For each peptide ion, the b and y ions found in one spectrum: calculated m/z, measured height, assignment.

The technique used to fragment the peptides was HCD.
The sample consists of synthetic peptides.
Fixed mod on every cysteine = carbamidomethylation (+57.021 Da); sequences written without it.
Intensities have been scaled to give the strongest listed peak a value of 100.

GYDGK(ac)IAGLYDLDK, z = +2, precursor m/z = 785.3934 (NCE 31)
147.113 7% y1, 221.092 13% b2, 262.140 14% y2, 336.119 9% b3, 375.224 14% y3
393.140 4% b4, 490.251 18% y4, 563.246 13% b5, 653.314 25% y5, 676.330 2% b6
747.367 1% b7, 766.398 9% y6, 823.420 53% y7, 894.457 100% y8, 1007.541 66% y9
1177.646 8% y10, 1234.668 12% y11, 1349.695 12% y12

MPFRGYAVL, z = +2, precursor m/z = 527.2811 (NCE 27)
132.102 34% y1, 229.101 2% b2, 231.170 16% y2, 376.681 2% b6^2, 412.200 25% b7^2
461.761 15% y8^2, 532.270 3% b4, 589.292 1% b5, 678.393 2% y6, 752.355 9% b6
823.392 100% b7, 825.462 13% y7, 922.460 80% b8

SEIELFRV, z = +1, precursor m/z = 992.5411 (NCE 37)
217.082 100% b2, 274.187 10% y2, 330.166 76% b3, 421.256 8% y3, 459.209 87% b4
534.340 31% y4, 572.293 13% b5, 663.382 3% y5, 719.361 3% b6, 776.466 25% y6
875.462 12% b7

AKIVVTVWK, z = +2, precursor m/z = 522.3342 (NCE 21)
147.113 4% y1, 200.139 57% b2, 313.223 18% b3, 333.192 6% y2, 412.292 10% b4
422.768 2% y7^2, 432.261 3% y3, 486.816 10% y8^2, 511.360 6% b5, 533.308 11% y4
612.408 2% b6, 632.377 17% y5, 711.476 3% b7, 731.445 44% y6, 844.529 100% y7
897.556 4% b8

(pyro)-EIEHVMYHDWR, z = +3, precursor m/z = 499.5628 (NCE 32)
175.119 11% y1, 225.123 4% b2, 307.146 36% y4^2, 354.166 1% b3, 361.198 100% y2
388.677 14% y5^2, 454.198 18% y6^2, 476.225 45% y3, 491.225 37% b4, 503.732 16% y7^2
511.232 4% b8^2, 568.745 12% b9^2, 572.261 14% y8^2, 590.293 37% b5, 613.284 28% y4
636.783 4% y9^2, 693.325 1% y10^2, 721.334 25% b6, 776.347 16% y5, 884.397 11% b7
907.388 16% y6, 1006.456 6% y7

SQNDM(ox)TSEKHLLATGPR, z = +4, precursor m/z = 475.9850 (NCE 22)
216.098 18% b2, 329.193 4% y3, 364.227 2% y7^2, 429.859 3% b11^3, 430.241 9% y4
437.246 1% y12^3, 467.554 9% b12^3, 486.257 2% y13^3, 491.233 4% b13^3, 501.278 23% y5
524.600 5% y14^3, 561.325 2% y10^2, 562.614 100% y15^3, 587.743 5% b10^2, 604.841 3% y11^2
605.300 4% y16^3, 614.362 5% y6, 644.285 8% b11^2

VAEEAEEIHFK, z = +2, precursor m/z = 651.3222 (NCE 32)
147.113 20% y1, 171.113 100% b2, 294.181 38% y2, 300.155 36% b3, 429.198 11% b4
431.240 67% y3, 437.227 7% y7^2, 500.235 4% b5, 501.748 8% y8^2, 544.324 21% y4
566.269 14% y9^2, 601.788 31% y10^2, 673.367 36% y5, 758.320 7% b7, 802.409 79% y6
871.404 3% b8, 873.446 90% y7, 1002.489 79% y8, 1008.463 7% b9, 1131.532 77% y9
1155.532 6% b10, 1202.569 40% y10

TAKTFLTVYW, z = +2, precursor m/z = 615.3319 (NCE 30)
173.092 4% b2, 205.097 88% y1, 301.187 4% b3, 368.160 100% y2, 382.221 4% b7^2
402.235 4% b4, 549.303 6% b5, 662.387 17% b6, 763.435 18% b7, 862.503 40% b8
1025.567 12% b9, 1057.572 3% y8